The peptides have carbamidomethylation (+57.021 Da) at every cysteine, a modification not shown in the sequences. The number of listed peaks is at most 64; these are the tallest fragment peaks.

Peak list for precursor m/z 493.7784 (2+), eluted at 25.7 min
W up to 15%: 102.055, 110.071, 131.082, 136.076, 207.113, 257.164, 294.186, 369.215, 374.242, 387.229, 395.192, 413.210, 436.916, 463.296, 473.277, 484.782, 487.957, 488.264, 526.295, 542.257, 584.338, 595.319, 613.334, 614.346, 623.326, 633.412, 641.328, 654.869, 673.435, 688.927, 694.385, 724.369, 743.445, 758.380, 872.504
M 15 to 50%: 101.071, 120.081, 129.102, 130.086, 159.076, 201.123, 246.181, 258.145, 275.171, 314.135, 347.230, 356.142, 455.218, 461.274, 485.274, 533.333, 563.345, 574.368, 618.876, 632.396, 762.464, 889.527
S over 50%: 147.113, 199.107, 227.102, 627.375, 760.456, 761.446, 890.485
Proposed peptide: PESVISVQK, 99%
Mass error: -2.2 ppm
Share of listed intensity explained: 44%
Organism: Homo sapiens
Neutral mass: 985.542 Da
Peak identities: 101.071 (Imm-Q), 102.055 (Imm-E), 129.102 (y1-18), 130.086 (y1-17), 147.113 (y1), 199.107 (a2), 227.102 (b2), 257.164 (y2-18), 258.145 (y2-17), 275.171 (y2), 314.135 (b3), 374.242 (y3), 395.192 (b4-18), 413.210 (b4), 461.274 (y4), 484.782 (precursor-18^2), 485.274 (precursor-17^2), 526.295 (b5), 595.319 (b6-18), 673.435 (y6), 694.385 (b7-18), 760.456 (y7)

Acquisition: Organism(s): Homo sapiens. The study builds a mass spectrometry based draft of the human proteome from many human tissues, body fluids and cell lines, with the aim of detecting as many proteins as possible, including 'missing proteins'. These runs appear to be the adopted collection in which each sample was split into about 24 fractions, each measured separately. Protein digestion was performed with trypsin. MS/MS fragmentation: HCD.